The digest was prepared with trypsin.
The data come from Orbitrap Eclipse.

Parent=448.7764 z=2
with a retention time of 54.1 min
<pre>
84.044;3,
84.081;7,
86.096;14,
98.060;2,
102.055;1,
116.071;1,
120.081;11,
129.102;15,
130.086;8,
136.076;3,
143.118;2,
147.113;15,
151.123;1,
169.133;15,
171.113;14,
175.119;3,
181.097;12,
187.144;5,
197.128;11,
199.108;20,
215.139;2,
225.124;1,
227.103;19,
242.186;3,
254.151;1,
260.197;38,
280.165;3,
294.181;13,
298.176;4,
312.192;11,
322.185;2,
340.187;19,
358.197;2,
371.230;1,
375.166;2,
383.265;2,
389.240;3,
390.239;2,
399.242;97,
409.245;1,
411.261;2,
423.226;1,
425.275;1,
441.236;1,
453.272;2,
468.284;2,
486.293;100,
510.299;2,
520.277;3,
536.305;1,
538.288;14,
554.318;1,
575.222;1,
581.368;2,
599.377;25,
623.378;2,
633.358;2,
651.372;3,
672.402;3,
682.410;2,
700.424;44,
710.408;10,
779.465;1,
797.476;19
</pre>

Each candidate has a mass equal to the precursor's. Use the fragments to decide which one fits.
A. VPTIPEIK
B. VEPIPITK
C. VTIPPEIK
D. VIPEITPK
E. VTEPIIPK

A, that is, VPTIPEIK. The matched b and y ions number 11 for A, 4 for B, 7 for C, 3 for D and 3 for E.

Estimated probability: 0.99
Fragment annotation:
y4	486.293
y7(2+)	399.242
y6	700.424
y2	260.197
y5	599.377
int PT	199.108
int IPE	340.187
int PE	227.103
y7	797.476
y1	147.113
y1-H2O	129.102
a2	169.133
imm L/I	86.096
int PTIPE	538.288
int PT-CO	171.113
int PTI-H2O	294.181
int PT-H2O	181.097
b2	197.128
int PTI	312.192
y1-NH3	130.086
imm K-NH3	84.081
int TI-CO	187.144
b3	298.176
y2-H2O	242.186
int PTIPEI	651.372
imm E-H2O	84.044
b3-H2O	280.165
y3	389.240
b4	411.261
y4-H2O	468.284
y7-H2O(2+)	390.239
y6-H2O	682.410
a4	383.265
y5-H2O	581.368
int IPEI	453.272
int TI	215.139
y7-H2O	779.465
int PTIP	409.245
int TIPE	441.236
y3-H2O	371.230
imm E	102.055